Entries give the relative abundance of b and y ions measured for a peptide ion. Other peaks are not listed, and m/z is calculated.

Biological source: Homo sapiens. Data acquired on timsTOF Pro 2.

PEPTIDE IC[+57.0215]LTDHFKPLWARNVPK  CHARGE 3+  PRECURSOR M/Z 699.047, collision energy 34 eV
244.17: 26 [y2]
274.12: 44 [b2]
387.21: 47 [b3]
508.26: 44 [b8(2+)]
540.82: 100 [y9(2+)]
604.87: 45 [y10(2+)]
613.32: 88 [b10(2+)]
684.42: 24 [y6]
746.93: 77 [y12(2+)]
804.44: 40 [y13(2+)]
854.97: 40 [y14(2+)]
870.49: 56 [y7]
876.95: 54 [b14(2+)]
887.41: 12 [b7]
911.51: 64 [y15(2+)]
926.49: 40 [b15(2+)]
975.01: 30 [b16(2+)]
983.58: 29 [y8]
991.53: 30 [y16(2+)]
1015.50: 15 [b8]
1080.63: 21 [y9]
1208.73: 41 [y10]
1355.79: 28 [y11]

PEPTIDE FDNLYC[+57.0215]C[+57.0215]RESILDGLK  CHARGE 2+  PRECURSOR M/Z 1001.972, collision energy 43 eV
317.22: 100 [y3]
432.25: 72 [y4]
490.23: 85 [b4]
545.33: 84 [y5]
745.45: 54 [y7]
1258.50: 40 [b9]
1686.73: 76 [b13]

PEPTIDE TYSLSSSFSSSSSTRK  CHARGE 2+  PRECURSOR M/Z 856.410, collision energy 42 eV
352.15: 70 [b3]
465.23: 84 [b4]
491.29: 95 [y4]
552.27: 53 [b5]
578.33: 69 [y5]
665.36: 49 [y6]
726.33: 78 [b7]
752.39: 42 [y7]
839.42: 47 [y8]
960.43: 22 [b9]
986.49: 23 [y9]
1073.52: 60 [y10]
1160.55: 54 [y11]
1247.59: 100 [y12]
1447.70: 9 [y14]

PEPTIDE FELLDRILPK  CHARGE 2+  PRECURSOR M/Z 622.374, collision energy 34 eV
244.17: 26 [y2]
277.12: 82 [b2]
357.25: 41 [y3]
390.20: 30 [b3]
470.33: 9 [y4]
503.29: 38 [b4]
618.31: 33 [b5]
626.43: 45 [y5]
741.46: 41 [y6]
774.41: 35 [b6]
854.55: 41 [y7]
887.50: 18 [b7]
967.63: 100 [y8]
1000.58: 75 [b8]
1096.67: 11 [y9]

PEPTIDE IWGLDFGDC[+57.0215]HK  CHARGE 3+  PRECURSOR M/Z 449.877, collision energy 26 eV
382.16: 87 [y6(2+)]
444.20: 33 [y3]
496.22: 92 [y8(2+)]
524.73: 90 [y9(2+)]
559.23: 44 [y4]
601.26: 63 [b10(2+)]
616.25: 100 [y5]
617.77: 58 [y10(2+)]
763.32: 51 [y6]
878.35: 19 [y7]
991.43: 58 [y8]
1048.45: 12 [y9]

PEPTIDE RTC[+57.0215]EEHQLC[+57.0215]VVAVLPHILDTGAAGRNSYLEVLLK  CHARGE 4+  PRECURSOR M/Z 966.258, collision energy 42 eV
471.20: 70 [b7(2+)]
472.35: 56 [y4]
527.74: 79 [b8(2+)]
607.76: 76 [b9(2+)]
657.29: 86 [b10(2+)]
706.82: 80 [b11(2+)]
742.34: 96 [b12(2+)]
791.88: 70 [b13(2+)]
796.44: 65 [y15(2+)]
848.42: 13 [b14(2+)]
896.95: 94 [b15(2+)]
964.57: 7 [y8]
965.47: 100 [b16(2+)]
967.04: 84 [y18(2+)]
1084.10: 31 [y20(2+)]
1136.07: 39 [b19(2+)]
1140.64: 61 [y21(2+)]
1190.17: 52 [y22(2+)]
1225.69: 48 [y23(2+)]

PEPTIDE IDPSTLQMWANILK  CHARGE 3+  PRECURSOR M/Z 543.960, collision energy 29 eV
413.20: 53 [b4]
514.25: 35 [b5]
558.36: 67 [y5]
701.38: 82 [y12(2+)]
744.44: 51 [y6]
875.48: 32 [y7]
1003.54: 47 [y8]
1217.67: 65 [y10]
1304.70: 100 [y11]

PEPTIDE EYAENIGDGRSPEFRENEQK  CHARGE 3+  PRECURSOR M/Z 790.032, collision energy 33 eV
275.17: 30 [y2]
293.11: 72 [b2]
364.15: 39 [b3]
475.74: 39 [y7(2+)]
647.30: 44 [y5]
720.32: 26 [b6]
738.86: 45 [y12(2+)]
824.89: 64 [y14(2+)]
881.43: 46 [y15(2+)]
892.37: 18 [b8]
925.92: 42 [b16(2+)]
938.45: 67 [y16(2+)]
1038.49: 100 [y18(2+)]
1047.46: 58 [b18(2+)]
1120.02: 58 [y19(2+)]

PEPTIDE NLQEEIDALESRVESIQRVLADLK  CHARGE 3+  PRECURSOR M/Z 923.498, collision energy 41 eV
228.13: 36 [b2]
260.20: 100 [y2]
356.19: 38 [b3]
485.24: 44 [b4]
528.33: 30 [y9(2+)]
614.28: 15 [b5]
727.36: 34 [b6]
842.39: 54 [b7]
871.99: 64 [y15(2+)]
913.43: 25 [b8]
964.05: 50 [y17(2+)]
1021.57: 41 [y18(2+)]
1105.57: 63 [b19(2+)]
1142.63: 28 [y20(2+)]
1142.69: 21 [y10]
1207.15: 30 [y21(2+)]
1255.15: 4 [b22(2+)]
1271.18: 47 [y22(2+)]
1271.73: 18 [y11]

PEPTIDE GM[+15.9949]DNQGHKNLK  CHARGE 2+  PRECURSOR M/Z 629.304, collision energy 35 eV
260.20: 68 [y2]
434.13: 80 [b4]
562.19: 67 [b5]
619.21: 57 [b6]
639.39: 60 [y5]
696.42: 93 [y6]
756.27: 70 [b7]
824.47: 80 [y7]
998.41: 100 [b9]
1111.49: 97 [b10]

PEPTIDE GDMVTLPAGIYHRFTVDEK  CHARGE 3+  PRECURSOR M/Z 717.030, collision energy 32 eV
304.10: 25 [b3]
403.16: 46 [b4]
490.25: 18 [y4]
504.21: 25 [b5]
591.30: 15 [y5]
597.80: 18 [y9(2+)]
617.30: 30 [b6]
682.85: 19 [y11(2+)]
718.37: 34 [y12(2+)]
766.90: 100 [y13(2+)]
823.44: 34 [y14(2+)]
873.96: 66 [y15(2+)]
894.47: 2 [y7]
923.50: 25 [y16(2+)]
937.47: 21 [b17(2+)]
955.49: 16 [b10]
989.02: 23 [y17(2+)]
1031.53: 11 [y8]
1118.56: 9 [b11]
1194.59: 13 [y9]
1255.61: 6 [b12]
1532.79: 7 [y13]

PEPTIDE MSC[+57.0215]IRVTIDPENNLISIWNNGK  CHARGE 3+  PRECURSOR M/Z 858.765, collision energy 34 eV
204.13: 79 [y2]
432.22: 41 [y4]
466.25: 49 [y8(2+)]
492.19: 59 [b4]
538.77: 67 [b9(2+)]
579.82: 35 [y10(2+)]
618.30: 100 [y5]
636.84: 65 [y11(2+)]
648.30: 44 [b5]
651.81: 74 [b11(2+)]
708.83: 73 [b12(2+)]
731.38: 69 [y6]
747.36: 42 [b6]
749.89: 71 [y13(2+)]
765.86: 58 [b13(2+)]
807.40: 67 [y14(2+)]
818.42: 94 [y7]
822.40: 69 [b14(2+)]
848.41: 39 [b7]
878.94: 63 [b15(2+)]
914.47: 52 [y16(2+)]
922.46: 46 [b16(2+)]
931.50: 83 [y8]
961.50: 61 [b8]
979.00: 64 [b17(2+)]
1044.58: 29 [y9]
1072.04: 44 [b18(2+)]
1076.52: 32 [b9]
1158.63: 31 [y10]
1272.67: 18 [y11]
1302.62: 14 [b11]
1416.66: 22 [b12]
1498.76: 29 [y13]
1643.79: 23 [b14]